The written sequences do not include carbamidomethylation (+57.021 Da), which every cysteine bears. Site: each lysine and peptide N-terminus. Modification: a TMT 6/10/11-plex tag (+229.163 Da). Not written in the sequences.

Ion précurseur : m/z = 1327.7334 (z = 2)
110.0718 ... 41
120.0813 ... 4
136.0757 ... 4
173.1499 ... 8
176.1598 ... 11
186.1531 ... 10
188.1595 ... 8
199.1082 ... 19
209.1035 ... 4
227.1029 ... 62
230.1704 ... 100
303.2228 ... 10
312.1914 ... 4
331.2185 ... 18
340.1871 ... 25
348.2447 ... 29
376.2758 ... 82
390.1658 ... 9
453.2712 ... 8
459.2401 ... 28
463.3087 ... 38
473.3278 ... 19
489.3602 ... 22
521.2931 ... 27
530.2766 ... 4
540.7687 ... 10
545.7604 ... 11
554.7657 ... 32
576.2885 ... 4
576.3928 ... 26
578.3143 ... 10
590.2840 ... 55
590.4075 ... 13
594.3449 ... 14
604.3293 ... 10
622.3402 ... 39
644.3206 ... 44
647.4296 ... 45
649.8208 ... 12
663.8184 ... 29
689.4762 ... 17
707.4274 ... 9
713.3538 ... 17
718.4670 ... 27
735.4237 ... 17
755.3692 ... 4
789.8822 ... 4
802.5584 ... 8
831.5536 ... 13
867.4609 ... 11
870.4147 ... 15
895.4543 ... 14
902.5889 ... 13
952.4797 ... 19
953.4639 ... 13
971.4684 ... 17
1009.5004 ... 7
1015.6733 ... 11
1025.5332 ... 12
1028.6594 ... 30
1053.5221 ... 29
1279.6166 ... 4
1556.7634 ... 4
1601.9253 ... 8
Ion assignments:
136.0757	immonium Y
230.1704	cleaved tag
303.2228	a1
331.2185	b1
340.1871	int. PEI
376.2758	y1
390.1658	int. PEY
453.2712	int. PEII
463.3087	y2
521.2931	b2
576.3928	y3
594.3449	a3
604.3293	b3-H2O
622.3402	b3
689.4762	y4
707.4274	a4
735.4237	b4
802.5584	y5
867.4609	a5
895.4543	b5
952.4797	b6
1025.5332	a7
1028.6594	y7
1053.5221	b7
1279.6166	b9
1601.9253	y12
Leading candidate: TW[+3.9949]TLCGTPEYLAPEIILSK (0.90)
Chemical formula: C116[13C]8H198N24[15N]2O35S
Calculated monoisotopic mass: 2653.4443 Da
Precursor error: +3.0 ppm
Matched intensity: 46%
Bond coverage: 14 of 18
Observed mass: 2653.452 Da

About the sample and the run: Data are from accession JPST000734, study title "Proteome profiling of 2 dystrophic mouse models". The sample was taken from Mus musculus. Sample conditions: strain: C57BL/6 background; material: tibialis anterior muscle; health: mixed: healthy and Duchenne muscular dystrophy models; time: 16 weeks of age; multiplexed genotypes: wild type, mdx, mdx52 (3 mice each); fraction: IEF fraction 52. Proteolysis was carried out with trypsin. Instrument: Q Exactive; fragmentation: HCD.